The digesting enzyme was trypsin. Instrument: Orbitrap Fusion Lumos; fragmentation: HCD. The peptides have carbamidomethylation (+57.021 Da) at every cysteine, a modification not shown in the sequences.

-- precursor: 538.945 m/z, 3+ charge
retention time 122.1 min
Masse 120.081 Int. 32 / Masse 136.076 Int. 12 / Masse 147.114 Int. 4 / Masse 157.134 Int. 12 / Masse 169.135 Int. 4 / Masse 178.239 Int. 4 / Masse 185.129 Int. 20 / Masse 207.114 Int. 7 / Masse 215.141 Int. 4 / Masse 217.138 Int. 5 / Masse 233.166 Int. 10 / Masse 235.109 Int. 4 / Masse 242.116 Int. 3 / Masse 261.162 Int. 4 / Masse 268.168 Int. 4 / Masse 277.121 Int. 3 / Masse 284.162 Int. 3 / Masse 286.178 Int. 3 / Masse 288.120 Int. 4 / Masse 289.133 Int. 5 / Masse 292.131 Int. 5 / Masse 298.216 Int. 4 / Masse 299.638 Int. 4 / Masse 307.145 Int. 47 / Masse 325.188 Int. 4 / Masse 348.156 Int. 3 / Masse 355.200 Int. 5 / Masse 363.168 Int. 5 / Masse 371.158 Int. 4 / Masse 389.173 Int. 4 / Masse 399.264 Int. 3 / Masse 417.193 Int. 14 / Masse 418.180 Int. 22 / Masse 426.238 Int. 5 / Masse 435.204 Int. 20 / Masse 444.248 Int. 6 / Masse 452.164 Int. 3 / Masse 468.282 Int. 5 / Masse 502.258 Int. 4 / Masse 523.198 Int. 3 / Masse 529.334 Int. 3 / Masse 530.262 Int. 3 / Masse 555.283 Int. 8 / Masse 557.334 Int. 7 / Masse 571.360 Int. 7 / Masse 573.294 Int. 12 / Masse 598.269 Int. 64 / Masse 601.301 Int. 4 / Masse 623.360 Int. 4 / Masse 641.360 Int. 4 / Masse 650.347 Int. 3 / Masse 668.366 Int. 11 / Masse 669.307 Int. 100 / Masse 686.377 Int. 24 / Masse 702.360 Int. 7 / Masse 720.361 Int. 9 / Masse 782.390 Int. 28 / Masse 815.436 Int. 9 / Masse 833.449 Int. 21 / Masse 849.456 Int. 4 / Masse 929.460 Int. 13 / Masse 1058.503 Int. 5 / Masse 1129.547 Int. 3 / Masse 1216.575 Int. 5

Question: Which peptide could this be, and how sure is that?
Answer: IALTSAEFLAYQCK
How sure: 99%

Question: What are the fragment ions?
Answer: Imm-F = 120.081; Imm-Y = 136.076; y1 = 147.114; a2 = 157.134; b2 = 185.129; internal AY-CO = 207.114; internal LT = 215.141; internal FL-CO = 233.166; internal AY = 235.109; internal FL = 261.162; internal ALT-H2O = 268.168; internal EF = 277.121; internal ALT = 286.178; internal SAE = 288.120; y2-H2O = 289.133; internal YQ = 292.131; b3 = 298.216; y4^2+ = 299.638; y2 = 307.145; internal AEF = 348.156; internal AYQ = 363.168; b4 = 399.264; y3-H2O = 417.193; y3-NH3 = 418.180; y3 = 435.204; internal YQC = 452.164; b5-H2O = 468.282; internal AYQC = 523.198; a6 = 529.334; b6 = 557.334; y4 = 598.269; b7-H2O = 668.366; y5 = 669.307; b7 = 686.377; y6 = 782.390; b8-H2O = 815.436; b8 = 833.449; y7 = 929.460; y8 = 1058.503; y9 = 1129.547; y10 = 1216.575

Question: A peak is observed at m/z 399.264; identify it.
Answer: At m/z 399.264 the ion is b4, which denotes the first 4 residues (IALT), charge 1+.

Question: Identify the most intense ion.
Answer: What appears at m/z 669.307 is y5, namely the last 5 residues (AYQCK), charge 1+.

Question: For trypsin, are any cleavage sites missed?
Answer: No site was missed.